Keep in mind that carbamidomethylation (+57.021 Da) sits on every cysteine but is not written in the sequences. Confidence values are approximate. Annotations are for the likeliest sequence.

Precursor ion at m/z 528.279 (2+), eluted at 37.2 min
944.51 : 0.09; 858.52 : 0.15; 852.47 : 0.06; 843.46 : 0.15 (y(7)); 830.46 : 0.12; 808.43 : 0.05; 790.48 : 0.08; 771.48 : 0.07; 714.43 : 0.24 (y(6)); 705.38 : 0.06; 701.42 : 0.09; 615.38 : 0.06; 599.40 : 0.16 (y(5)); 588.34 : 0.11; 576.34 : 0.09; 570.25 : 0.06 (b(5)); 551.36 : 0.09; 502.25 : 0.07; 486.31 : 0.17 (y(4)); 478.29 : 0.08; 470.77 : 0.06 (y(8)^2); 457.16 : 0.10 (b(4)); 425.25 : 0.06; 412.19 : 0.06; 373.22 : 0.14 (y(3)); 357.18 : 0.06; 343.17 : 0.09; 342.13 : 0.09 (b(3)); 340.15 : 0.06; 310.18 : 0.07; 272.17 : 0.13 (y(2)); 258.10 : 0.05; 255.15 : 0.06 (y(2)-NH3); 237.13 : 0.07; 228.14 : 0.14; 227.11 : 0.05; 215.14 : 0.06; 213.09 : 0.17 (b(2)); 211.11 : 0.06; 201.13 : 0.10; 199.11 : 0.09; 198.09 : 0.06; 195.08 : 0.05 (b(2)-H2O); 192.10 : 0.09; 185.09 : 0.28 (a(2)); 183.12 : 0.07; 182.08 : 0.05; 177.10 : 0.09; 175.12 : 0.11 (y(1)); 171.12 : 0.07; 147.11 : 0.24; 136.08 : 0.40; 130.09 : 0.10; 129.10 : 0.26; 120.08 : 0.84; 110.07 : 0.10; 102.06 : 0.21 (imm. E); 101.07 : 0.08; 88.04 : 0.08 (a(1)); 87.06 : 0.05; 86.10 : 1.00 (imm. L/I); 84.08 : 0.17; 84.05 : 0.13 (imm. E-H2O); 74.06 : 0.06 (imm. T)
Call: DPEDLLTPR
Assignment confidence: confident
Formula: C45H74N12O17
Monoisotopic mass: 1054.5295 Da
Explained intensity: 41%
Bond coverage: 8 of 8
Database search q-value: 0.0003
Protein: Large ribosomal subunit protein mL64 (GADD45GIP1, Q8TAE8)
Protein positions: 41-49
Stretches of unproven order: none

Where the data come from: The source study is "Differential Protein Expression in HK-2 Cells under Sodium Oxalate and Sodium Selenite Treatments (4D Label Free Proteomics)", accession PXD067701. The sample was taken from Homo sapiens. Recorded for this sample: strain: HK-2; material: cells; treatment: sodium oxalate. Digestion protease: trypsin. How were the spectra acquired? On Q Exactive, using HCD.